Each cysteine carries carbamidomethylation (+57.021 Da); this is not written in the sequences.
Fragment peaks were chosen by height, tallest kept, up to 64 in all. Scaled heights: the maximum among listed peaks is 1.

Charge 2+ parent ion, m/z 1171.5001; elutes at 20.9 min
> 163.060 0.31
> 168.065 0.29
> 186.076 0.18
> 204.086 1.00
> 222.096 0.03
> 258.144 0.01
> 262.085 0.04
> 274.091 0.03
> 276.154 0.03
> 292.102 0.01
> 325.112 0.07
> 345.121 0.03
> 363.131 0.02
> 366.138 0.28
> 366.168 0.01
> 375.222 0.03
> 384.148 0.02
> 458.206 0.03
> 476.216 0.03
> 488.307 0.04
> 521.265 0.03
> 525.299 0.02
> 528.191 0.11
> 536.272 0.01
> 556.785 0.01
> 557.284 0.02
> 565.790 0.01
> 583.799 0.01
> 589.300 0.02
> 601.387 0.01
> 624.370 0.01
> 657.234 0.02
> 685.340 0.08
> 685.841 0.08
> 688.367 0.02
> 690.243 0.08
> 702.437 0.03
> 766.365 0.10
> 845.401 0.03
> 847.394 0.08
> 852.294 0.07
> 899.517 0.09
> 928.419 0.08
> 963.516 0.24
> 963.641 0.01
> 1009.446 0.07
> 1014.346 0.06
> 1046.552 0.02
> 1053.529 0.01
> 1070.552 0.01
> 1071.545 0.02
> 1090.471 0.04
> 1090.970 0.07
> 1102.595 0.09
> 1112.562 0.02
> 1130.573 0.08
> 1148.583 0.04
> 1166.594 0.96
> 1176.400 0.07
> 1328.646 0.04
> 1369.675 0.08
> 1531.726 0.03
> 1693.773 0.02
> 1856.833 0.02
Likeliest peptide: NM(ox)TLLVEK, glycosylated (about 1378 Da of glycan, composition uncertain) (0.90)
Fragment ions: 168.065 HexNAc-2H2O oxonium, 186.076 HexNAc-H2O oxonium, 204.086 HexNAc oxonium, 258.144 y2-H2O, 262.085 b2, 276.154 y2, 345.121 b3-H2O, 363.131 b3, 366.138 HexHexNAc oxonium, 375.222 y3, 458.206 b4-H2O, 476.216 b4, 488.307 y4, 525.299 b5-CH4SO, 528.191 Hex2HexNAc oxonium, 583.799 Y1^2, 589.300 b5, 601.387 y5, 624.370 b6-CH4SO, 685.340 Y2^2, 685.841 Y2^2 M+1, 688.367 b6, 702.437 y6, 766.365 Y3^2, 847.394 Y4^2, 928.419 Y5^2, 963.516 Y0, 1166.594 Y1, 1369.675 Y2, 1531.726 Y3, 1693.773 Y4

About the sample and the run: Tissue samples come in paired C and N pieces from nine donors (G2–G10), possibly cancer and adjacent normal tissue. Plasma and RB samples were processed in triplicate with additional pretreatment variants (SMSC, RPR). Proteins were proteolysed with trypsin. Note that fragmentation was by HCD.